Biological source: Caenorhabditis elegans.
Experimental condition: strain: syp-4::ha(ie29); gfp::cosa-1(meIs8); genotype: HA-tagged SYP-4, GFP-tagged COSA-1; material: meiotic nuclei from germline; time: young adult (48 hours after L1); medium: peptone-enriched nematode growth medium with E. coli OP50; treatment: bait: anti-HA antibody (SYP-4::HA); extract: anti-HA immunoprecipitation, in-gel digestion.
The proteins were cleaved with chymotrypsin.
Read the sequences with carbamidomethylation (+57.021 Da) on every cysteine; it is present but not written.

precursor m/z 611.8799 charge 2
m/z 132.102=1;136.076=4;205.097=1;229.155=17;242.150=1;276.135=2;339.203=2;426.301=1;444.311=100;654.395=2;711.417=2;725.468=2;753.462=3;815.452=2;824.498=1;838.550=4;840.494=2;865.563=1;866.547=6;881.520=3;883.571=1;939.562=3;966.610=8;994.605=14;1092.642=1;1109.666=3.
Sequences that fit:
#1 IGIVDRVIQPL, probability 99%
Mods: none
Chemical formula: C56H99N15O15
Share of listed intensity explained: 37%
Bond coverage: 9 of 10
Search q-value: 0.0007
Measured neutral mass: 1221.745 Da
Cleavage: one end was not made by the enzyme
Order not fixed by the main ion series: G2-I3
What each peak is:
m/z 132.102=1 y1;136.076=4 unassigned;205.097=1 unassigned;229.155=17 y2;242.150=1 unassigned;276.135=2 unassigned;339.203=2 y3-18;426.301=1 unassigned;444.311=100 unassigned;654.395=2 b6;711.417=2 unassigned;725.468=2 y6;753.462=3 b7;815.452=2 unassigned;824.498=1 unassigned;838.550=4 a8;840.494=2 y7;865.563=1 unassigned;866.547=6 b8;881.520=3 unassigned;883.571=1 unassigned;939.562=3 y8;966.610=8 a9;994.605=14 b9;1092.642=1 y10-17;1109.666=3 y10.